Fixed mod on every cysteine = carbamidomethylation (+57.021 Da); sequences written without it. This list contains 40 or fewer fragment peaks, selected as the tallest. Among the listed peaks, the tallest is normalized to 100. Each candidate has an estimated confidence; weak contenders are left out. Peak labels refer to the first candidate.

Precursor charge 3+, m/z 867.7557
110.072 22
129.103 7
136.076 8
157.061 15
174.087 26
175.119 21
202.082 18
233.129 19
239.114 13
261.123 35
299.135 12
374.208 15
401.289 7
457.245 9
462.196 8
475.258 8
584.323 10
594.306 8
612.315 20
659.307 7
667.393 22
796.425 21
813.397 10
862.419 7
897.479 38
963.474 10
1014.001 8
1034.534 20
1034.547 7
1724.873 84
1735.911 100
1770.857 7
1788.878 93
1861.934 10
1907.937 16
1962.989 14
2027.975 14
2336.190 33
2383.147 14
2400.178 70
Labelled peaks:
110.07 imm. H
136.08 imm. Y
174.09 a2
175.12 y1
202.08 b2
233.13 internal PY-28
239.11 internal TH
261.12 internal PY
299.14 b3
374.21 internal PYL
401.29 y3
462.20 b4
475.26 internal PYLT
612.32 internal PYLTH
659.31 b6-17
667.39 y5
796.43 y6
813.40 b7
897.48 y7
963.47 y15^2
1014.00 y16^2
1034.53 y8
1724.87 y14-64
1770.86 y14-18
1788.88 y14
1861.93 y15-64
1907.94 y15-18
1962.99 y16-64
2336.19 y19-64
2383.15 y19-17
2400.18 y19
Peptide: NSPYLTHPIFSM[Oxidation]YHTEHELLR - secure
Formula: C118H173N31O34S
Calculated mass: 2600.2482 Da
Bonds covered: 12 of 20
Protein: Glycine cleavage system P protein (LOC100845191, I1HQW3)
Residues: 528-548
Neutral mass: 2600.245 Da
Residues whose order the peaks leave open: N1-S2, P8-Y13, H17-E18

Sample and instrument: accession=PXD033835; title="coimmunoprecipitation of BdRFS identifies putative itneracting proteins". The analysed material came from Brachypodium distachyon. Conditions of this sample: material: leaf; health: healthy; extract: co-immunoprecipitation eluate, in-gel trypsin digest. The protease used was trypsin. Spectra were acquired on Q Exactive HF. The peak lists were processed by MaxQuant, which moves fragments of known charge to their 1+ m/z.